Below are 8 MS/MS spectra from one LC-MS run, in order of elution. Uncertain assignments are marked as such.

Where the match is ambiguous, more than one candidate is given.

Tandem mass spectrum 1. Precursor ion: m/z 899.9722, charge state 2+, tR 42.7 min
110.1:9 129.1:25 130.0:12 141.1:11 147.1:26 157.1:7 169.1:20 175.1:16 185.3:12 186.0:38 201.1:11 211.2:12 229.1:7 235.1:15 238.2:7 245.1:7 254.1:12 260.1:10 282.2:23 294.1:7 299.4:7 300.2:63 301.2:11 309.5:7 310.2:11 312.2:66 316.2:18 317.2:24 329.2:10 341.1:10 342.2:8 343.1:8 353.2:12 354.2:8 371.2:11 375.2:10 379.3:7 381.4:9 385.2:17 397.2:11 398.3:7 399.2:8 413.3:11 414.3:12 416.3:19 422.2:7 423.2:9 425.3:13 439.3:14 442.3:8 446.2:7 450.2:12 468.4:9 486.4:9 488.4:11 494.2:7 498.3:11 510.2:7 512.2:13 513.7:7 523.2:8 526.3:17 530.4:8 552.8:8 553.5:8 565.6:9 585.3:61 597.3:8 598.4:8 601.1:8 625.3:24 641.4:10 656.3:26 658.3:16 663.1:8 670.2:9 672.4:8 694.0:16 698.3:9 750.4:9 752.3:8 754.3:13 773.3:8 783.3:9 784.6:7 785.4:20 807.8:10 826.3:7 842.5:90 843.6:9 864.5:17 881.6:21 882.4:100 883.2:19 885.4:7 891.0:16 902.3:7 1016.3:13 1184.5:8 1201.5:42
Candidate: IADLK(cam)GQNEDQNVGIK
Confidence: 0.75
Other contenders: something unlisted - 0.25
Measured neutral mass: 1797.930 Da
Annotation: b3 at 300.2; y11 at 1201.5; y1 at 147.1; y1-18 at 129.1; y3 at 317.2; b3-18 at 282.2; y4 at 416.3; a4 at 385.2; parent-18(2+) at 891.0; y6 at 658.3; y12(2+) at 694.0; y9 at 1016.3; b2 at 185.3; b4 at 413.3; y2 at 260.1; y6-17 at 641.4; b7 at 783.3; y13(2+) at 750.4; y4-17 at 399.2; y7 at 773.3; y11-17 at 1184.5; y5 at 530.4; b5 at 598.4; y8 at 902.3; a2 at 157.1; y8-17 at 885.4; b9(2+) at 513.7

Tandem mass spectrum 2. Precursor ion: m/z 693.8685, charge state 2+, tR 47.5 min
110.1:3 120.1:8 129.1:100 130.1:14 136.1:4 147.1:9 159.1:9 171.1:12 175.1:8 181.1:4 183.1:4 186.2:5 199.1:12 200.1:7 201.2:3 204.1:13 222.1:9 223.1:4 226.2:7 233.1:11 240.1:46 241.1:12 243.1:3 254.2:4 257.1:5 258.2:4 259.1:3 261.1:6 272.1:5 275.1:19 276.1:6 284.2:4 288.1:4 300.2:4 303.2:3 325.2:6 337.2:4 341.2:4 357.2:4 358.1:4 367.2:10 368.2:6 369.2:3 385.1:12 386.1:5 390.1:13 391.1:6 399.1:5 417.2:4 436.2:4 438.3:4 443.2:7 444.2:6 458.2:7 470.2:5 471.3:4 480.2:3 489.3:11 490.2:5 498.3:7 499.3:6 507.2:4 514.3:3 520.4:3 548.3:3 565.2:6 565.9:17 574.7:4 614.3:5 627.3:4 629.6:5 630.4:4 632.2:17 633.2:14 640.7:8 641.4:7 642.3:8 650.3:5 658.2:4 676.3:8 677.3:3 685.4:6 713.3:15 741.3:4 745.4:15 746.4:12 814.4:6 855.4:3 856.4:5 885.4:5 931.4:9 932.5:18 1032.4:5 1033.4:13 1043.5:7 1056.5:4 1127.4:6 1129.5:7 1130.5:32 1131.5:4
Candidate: EKPTWLE(me)VDAGK
Confidence: 0.90
Mods: methylation on E7
Molecular formula: C63H99N15O20
Precursor mass error: +2.4 ppm
Intensity explained: 35%
Bonds covered: 10 of 11
Measured neutral mass: 1385.722 Da
Annotation: y1-18 at 129.1; b2-18 at 240.1; y3 at 275.1; y6 at 632.2; y7 at 745.4; y4 at 390.1; y2 at 204.1; y5 at 489.3; y8 at 931.4; imm. W at 159.1; y1 at 147.1; b5 at 642.3; y10 at 1129.5; y3-18 at 257.1; y5 isotope at 490.2; y9 at 1032.4; b3-18 at 337.2

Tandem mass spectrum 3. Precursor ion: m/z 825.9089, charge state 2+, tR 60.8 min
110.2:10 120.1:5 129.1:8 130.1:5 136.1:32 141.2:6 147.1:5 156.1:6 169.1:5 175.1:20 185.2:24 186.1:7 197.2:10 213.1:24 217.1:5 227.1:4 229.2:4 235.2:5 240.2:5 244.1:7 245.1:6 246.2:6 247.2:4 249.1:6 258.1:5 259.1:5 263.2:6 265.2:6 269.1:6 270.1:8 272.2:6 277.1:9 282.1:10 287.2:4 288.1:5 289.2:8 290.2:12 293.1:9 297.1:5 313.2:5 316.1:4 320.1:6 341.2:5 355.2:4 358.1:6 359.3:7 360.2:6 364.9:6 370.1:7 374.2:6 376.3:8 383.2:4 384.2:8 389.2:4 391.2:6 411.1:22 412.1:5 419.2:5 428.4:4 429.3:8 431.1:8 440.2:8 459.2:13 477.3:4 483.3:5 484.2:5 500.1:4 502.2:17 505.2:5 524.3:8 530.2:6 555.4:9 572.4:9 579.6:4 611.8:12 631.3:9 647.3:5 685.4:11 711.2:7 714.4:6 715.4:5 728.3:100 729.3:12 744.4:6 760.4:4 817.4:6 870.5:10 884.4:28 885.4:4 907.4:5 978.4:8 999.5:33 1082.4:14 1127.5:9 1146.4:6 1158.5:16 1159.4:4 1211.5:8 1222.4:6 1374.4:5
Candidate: VLYEM(ox)DGVPEE(me)LAR
Confidence: 0.85
Other contenders: something unlisted - 0.15
Mods: oxidation on M5 and methylation on E11
Molecular formula: C72H115N17O25S
Precursor mass error: +3.7 ppm
Intensity explained: 39%
Bonds covered: 11 of 13
Measured neutral mass: 1649.803 Da
Annotation: y6 at 728.3; y9 at 999.5; imm. Y at 136.1; y8 at 884.4; a2 at 185.2; b2 at 213.1; y1 at 175.1; y4 at 502.2; y6 isotope at 729.3; y5 at 631.3; b3 at 376.3; y3 at 359.3; y2 at 246.2; y10 at 1146.4; b3-18 at 358.1; b4 at 505.2; y4-18 at 484.2; y3-18 at 341.2; a4 at 477.3; y8 isotope at 885.4

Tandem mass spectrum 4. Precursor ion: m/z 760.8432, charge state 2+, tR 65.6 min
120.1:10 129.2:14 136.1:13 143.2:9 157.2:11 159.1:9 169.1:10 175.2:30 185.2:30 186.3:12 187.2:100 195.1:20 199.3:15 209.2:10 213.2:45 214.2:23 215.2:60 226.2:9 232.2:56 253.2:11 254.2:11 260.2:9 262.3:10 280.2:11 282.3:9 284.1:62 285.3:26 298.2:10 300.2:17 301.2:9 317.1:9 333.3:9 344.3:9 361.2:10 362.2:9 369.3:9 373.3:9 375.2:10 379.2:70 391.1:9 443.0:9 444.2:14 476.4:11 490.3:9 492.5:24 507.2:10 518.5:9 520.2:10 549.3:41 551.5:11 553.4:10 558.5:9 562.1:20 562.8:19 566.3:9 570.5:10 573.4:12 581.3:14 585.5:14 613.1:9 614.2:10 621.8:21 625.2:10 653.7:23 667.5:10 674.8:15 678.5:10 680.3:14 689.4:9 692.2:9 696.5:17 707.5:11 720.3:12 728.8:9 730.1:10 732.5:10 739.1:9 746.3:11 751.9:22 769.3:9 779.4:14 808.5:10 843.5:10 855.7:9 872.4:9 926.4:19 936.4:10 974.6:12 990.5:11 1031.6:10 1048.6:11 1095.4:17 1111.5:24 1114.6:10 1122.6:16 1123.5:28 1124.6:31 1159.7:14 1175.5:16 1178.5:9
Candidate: TLMGQM(ox)M(diox)MGIFGR
Confidence: 0.40
Other contenders: TLM(ox)GQMM(diox)MGIFGR - 0.35; TLM(ox)GQM(diox)MMGIFGR - 0.10; something unlisted - 0.15
Measured neutral mass: 1519.672 Da
Annotation (top candidate): a2 at 187.2; y3 at 379.2; b2 at 215.2; y2 at 232.2; y5 at 549.3; b10-18 at 1124.6; y1 at 175.2; y4 at 492.5; parent-18(2+) at 751.9; y10 at 1175.5; y6 at 680.3; y1-18 at 157.2; y8 at 990.5; imm. F at 120.1; y7 at 843.5

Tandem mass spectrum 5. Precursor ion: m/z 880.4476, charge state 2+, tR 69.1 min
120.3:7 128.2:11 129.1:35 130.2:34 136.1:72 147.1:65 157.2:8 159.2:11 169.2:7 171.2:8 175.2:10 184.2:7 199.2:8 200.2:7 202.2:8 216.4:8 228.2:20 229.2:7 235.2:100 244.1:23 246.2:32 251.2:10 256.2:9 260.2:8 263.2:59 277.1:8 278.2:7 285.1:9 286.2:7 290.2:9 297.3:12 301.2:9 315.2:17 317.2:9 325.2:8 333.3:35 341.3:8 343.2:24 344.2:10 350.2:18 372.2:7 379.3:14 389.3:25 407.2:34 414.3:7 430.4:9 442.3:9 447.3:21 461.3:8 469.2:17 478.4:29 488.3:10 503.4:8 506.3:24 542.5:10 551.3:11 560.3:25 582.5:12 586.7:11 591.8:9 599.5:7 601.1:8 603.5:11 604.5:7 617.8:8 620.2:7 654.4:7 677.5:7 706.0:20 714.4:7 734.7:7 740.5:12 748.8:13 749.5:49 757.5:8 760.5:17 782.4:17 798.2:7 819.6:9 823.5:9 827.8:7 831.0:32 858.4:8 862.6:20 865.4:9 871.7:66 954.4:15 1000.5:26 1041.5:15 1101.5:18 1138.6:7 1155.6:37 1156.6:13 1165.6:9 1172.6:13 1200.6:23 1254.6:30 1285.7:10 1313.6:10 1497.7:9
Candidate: VYSGVVNSGDTVLNSVK with a sodium ion in place of a proton (+21.982 Da) (unlocalised)
Confidence: 0.90
Measured neutral mass: 1758.881 Da
Annotation: a2 at 235.2; imm. Y at 136.1; parent-18(2+) at 871.7; y1 at 147.1; b2 at 263.2; y15(2+) at 749.5; y11 at 1155.6; y3 at 333.3; y1-18 at 129.1; b4 at 407.2; y16(2+) at 831.0; y2 at 246.2; y12 at 1254.6; b10 at 1000.5; b4-18 at 389.3; y5 at 560.3; b5 at 506.3; b12 at 1200.6; y4 at 447.3; y2-18 at 228.2; y14(2+) at 706.0; b3 at 350.2; b11 at 1101.5; y3-18 at 315.2; y7 at 760.5; y10 at 1041.5; y9 at 954.4; a4 at 379.3; a12 at 1172.6; y11 isotope at 1156.6; b13 at 1313.6; b5-18 at 488.3; y15 or b15-17 at 1497.7; y11-17 at 1138.6; y13(2+) at 677.5

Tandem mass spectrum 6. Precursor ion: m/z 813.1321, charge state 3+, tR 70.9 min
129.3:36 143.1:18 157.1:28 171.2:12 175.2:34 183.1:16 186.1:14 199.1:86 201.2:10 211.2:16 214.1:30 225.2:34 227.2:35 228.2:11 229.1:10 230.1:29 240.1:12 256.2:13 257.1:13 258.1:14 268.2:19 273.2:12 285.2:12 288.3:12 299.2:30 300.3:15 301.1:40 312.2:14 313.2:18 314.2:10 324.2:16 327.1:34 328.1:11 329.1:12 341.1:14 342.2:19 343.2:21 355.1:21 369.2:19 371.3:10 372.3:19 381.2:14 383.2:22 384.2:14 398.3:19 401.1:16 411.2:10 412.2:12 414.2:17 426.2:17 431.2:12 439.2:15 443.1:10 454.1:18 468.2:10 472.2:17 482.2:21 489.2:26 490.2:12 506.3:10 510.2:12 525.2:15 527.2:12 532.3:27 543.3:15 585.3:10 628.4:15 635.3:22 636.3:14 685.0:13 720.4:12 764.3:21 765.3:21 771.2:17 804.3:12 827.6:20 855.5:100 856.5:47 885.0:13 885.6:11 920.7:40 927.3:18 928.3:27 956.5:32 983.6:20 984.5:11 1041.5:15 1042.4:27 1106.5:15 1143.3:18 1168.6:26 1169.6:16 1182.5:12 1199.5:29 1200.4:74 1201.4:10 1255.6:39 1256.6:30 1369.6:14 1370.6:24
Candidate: LLDNAAADLTAISGQKPLITK(cam)AR
Confidence: 0.75
Other contenders: something unlisted - 0.25
Measured neutral mass: 2436.374 Da
Annotation: y7 at 855.5; a2 at 199.1; y7 isotope at 856.5; y17(2+) at 920.7; y11 at 1255.6; b2 at 227.2; y1 at 175.2; y18(2+) at 956.5; y11 isotope at 1256.6; y1-18 at 157.1; y4 at 532.3; y10 at 1168.6; b13(2+) at 635.3; y8 at 983.6; y15(2+) at 827.6; b3 at 342.2; y14(2+) at 771.2; y3-17 at 414.2; y10 isotope at 1169.6; b3-18 at 324.2; y21(2+) at 1106.5; b4-17 at 439.2; y11(2+) or y5-17 at 628.4; y12(2+) at 685.0; y16(2+) at 885.0; b5 at 527.2; y13(2+) at 720.4; y3 at 431.2; b5-17 at 510.2; y8 isotope at 984.5

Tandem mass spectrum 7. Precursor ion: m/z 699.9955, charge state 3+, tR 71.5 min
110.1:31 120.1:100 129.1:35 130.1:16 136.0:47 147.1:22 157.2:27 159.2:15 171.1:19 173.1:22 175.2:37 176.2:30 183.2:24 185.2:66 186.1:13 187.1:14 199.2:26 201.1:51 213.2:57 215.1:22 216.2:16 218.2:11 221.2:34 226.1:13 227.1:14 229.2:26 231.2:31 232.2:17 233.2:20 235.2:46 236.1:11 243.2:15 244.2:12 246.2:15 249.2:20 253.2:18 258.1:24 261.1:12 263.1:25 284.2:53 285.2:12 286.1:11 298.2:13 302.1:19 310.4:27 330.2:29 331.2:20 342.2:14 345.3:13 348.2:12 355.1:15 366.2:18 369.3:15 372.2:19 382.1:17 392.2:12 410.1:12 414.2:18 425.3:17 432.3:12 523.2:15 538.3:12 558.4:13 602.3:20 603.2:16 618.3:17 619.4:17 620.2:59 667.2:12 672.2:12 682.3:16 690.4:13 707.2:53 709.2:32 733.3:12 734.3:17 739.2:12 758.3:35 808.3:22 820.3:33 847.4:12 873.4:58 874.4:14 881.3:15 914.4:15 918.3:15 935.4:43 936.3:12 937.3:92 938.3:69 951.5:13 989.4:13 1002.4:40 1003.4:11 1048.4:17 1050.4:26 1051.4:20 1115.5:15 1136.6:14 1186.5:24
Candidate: DHLN(deam)GNGVEIIDISPMGC(cam)R
Confidence: 0.80
Other contenders: DHLNGN(deam)GVEIIDISPMGC(cam)R - 0.15
Measured neutral mass: 2096.965 Da
Annotation (top candidate): b9 at 937.3; b9 isotope at 938.3; y5 at 620.2; b17-18(2+) at 873.4; y6 at 707.2; y8 at 935.4; y1 at 175.2; y7 at 820.3; b7 at 709.2; imm. H at 110.1; b10 at 1050.4; b8 at 808.3; b10 isotope at 1051.4; b3 at 366.2; y9 at 1048.4; y8-17 at 918.3; b7(2+) at 355.1; y4 at 523.2; y3 at 392.2; y8 isotope at 936.3; b5 at 538.3

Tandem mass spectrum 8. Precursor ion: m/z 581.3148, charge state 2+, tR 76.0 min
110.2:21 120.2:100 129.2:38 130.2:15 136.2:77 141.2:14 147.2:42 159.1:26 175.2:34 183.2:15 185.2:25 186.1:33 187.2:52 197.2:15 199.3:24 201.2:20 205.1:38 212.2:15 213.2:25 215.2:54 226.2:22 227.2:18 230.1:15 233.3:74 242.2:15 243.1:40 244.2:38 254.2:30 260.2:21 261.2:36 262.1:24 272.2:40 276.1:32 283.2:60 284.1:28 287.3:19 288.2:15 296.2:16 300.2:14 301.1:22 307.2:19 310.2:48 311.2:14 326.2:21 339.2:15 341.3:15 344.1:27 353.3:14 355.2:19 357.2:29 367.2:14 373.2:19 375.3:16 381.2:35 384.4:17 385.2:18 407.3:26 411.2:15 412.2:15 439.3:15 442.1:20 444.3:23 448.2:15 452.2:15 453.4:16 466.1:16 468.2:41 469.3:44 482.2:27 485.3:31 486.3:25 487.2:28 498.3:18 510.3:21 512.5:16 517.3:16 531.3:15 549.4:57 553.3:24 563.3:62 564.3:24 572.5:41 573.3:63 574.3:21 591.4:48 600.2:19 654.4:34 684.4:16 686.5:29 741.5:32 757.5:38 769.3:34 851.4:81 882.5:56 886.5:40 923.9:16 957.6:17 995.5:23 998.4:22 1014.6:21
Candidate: M(ox)GAEAIQ(deam)ALLK
Confidence: 0.98
Mods: oxidation on M1 and deamidation on Q7
Molecular formula: C50H88N12O17S
Precursor mass error: +3.4 ppm
Intensity explained: 21%
Bonds covered: 10 of 10
Measured neutral mass: 1160.615 Da
Annotation: a1 at 120.2; y5 at 573.3; y1 at 147.2; parent-18(2+) at 572.5; y8 at 886.5; y7 at 757.5; b2 at 205.1; y1-18 at 129.2; b3 at 276.1; y6 at 686.5; y4 at 444.3; y10 at 1014.6; y5 isotope at 574.3; y2 at 260.2; y3 at 373.2; y5(2+) at 287.3; y9 at 957.6; y2-18 at 242.2

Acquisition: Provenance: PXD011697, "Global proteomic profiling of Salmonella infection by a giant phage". Organism: Salmonella phage SPN3US. Sample conditions: material: cells; medium: M9CA medium with glucose. Proteolytic enzyme: trypsin. The experiment used Orbitrap Fusion Lumos as its mass spectrometer. Fragments were measured at unit resolution, so match them within 0.5 m/z.